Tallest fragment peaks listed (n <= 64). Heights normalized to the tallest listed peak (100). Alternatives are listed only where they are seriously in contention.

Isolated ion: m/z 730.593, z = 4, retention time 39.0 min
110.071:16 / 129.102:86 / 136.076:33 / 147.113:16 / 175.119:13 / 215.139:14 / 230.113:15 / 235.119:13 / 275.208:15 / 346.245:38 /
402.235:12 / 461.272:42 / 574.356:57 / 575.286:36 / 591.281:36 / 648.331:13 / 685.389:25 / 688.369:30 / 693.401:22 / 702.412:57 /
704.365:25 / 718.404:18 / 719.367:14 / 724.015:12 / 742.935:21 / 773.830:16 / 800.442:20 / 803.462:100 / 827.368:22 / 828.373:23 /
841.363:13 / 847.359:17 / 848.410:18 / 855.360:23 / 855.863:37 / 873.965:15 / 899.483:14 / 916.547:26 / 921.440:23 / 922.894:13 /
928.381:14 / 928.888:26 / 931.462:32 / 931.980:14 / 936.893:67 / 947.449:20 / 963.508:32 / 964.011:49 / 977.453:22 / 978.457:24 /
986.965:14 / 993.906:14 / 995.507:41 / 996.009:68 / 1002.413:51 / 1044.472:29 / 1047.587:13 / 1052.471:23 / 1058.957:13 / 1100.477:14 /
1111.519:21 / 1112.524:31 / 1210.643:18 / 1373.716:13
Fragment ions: 147.113 (y1); 275.208 (y2); 346.245 (y3); 461.272 (y4); 574.356 (y5); 702.412 (y6); 803.462 (y7); 402.235 (y7++); 916.547 (y8); 1047.587 (y9); 1210.643 (y10); 1373.716 (y11); 921.440 (y15++); 986.965 (y16++); 1044.472 (y17++); 591.281 (b5); 704.365 (b6); 947.449 (b8); 773.830 (b13++); 855.360 (b14++); 936.893 (b15++); 1002.413 (b16++); 1058.957 (b17++); 129.102 (y1-H2O); 685.389 (y6-NH3); 978.457 (y16-NH3++); 928.381 (b15-NH3++); 993.906 (b16-NH3++); 1100.477 (b18-H2O++); 215.139 (int(IT)); 230.113 (int(TQ)); 110.071 (immonium H); 136.076 (immonium Y); 855.863 (b14++ M+1); 928.888 (b15-NH3++ M+1)
Peptide: KVM[Oxidation]SELQDMDESHYYMITQLDAKK
Probability: 90%
Other contenders: KVMSELQDM[Oxidation]DESHYYMITQLDAKK (10%)
These differ only in where the modification sits.
Modified residues: oxidation on M3; Chemical formula: C125H199N31O43S3; Cleavages seen: 16 of 23; Neutral mass: 2918.343 Da; Residues the ladder does not order: K1-E5, D10-H13
Probable co-eluting peptide: IRFPGFYDDVEEASKEER [z=3] - 175.119 (y1); 648.331 (y5); 718.404 (b6); 719.367 (y6); 848.410 (y7); 977.453 (y8); 1111.519 (b9)

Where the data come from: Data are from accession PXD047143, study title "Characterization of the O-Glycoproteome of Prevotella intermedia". The sample was taken from Prevotella intermedia ATCC 25611 = DSM 20706. The sample: strain: ATCC 25611. Enzyme used for proteolysis: trypsin. Note that the instrument was Orbitrap Fusion Lumos.